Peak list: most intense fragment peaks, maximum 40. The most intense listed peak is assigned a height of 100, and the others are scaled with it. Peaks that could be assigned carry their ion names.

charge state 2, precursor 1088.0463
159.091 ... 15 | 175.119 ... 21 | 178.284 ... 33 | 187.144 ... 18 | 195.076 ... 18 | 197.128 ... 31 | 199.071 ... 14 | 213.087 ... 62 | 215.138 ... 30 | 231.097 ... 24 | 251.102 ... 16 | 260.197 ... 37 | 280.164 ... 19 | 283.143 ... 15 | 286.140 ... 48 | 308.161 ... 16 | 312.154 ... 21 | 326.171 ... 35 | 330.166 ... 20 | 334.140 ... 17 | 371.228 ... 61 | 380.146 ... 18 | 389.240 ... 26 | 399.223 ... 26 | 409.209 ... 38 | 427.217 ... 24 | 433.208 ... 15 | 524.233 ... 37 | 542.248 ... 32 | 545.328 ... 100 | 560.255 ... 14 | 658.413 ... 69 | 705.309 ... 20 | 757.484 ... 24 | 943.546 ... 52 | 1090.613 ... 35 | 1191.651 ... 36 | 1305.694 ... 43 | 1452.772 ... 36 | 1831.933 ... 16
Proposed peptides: not identified
Measured neutral mass: 2174.078 Da

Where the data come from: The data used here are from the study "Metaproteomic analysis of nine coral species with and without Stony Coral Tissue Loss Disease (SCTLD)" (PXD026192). Proteolysis was carried out with trypsin. Instrument | Orbitrap Fusion Lumos.